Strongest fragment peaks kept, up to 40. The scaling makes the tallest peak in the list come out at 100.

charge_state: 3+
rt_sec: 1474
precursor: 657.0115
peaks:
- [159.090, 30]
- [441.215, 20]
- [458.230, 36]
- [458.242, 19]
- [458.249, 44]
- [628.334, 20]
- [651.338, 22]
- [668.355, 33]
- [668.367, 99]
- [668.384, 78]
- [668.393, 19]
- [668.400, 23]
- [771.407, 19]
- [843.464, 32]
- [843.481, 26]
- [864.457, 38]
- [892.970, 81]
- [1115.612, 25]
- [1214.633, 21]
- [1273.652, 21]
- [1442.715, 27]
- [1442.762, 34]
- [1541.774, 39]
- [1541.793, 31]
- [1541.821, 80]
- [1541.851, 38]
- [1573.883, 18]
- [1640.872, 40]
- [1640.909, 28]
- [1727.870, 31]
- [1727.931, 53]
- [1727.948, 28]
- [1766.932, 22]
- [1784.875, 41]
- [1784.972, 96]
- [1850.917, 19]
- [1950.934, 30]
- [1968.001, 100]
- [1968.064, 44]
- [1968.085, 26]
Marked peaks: 458.23 is y4 | 668.37 is y6 +PI | 1442.72 is y12 | 1541.79 is y13 +V | 771.41 is y13++ | 1640.87 is y14 +V | 1727.87 is y15 +S | 864.46 is y15++ | 1784.88 is y16 +G | 892.97 is y16++ | 651.34 is b12++ | 441.22 is y4-NH3 | 1766.93 is y16-H2O | 159.09 is immonium W
Leading candidate: SPGSVVFRNGNWPIPGER
Certainty: 90%
Precursor error: +8.2 ppm; Intensity explained: 35%; Protein match: Renin receptor (ATP6AP2, O75787); Position in protein: 24-41; Species: Homo sapiens; Observed mass: 1968.013 Da; Order not fixed by the main ion series: S1-P2, F7-W12, P13-I14, P15-R18

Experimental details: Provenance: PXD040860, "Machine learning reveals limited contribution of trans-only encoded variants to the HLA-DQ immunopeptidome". Taxonomy: Homo sapiens. Recorded for this sample: run type: fraction series; strain: IHW09063; material: HLA-homozygous B lymphoblastoid cells; medium: RPMI with 15% fetal bovine serum and sodium pyruvate; extract: HLA-DQ-bound peptides (SPVL3 antibody affinity eluate); fraction: RP-HPLC fraction 22. No protease digestion was performed before the peptides were measured. The instrument was TripleTOF 5600.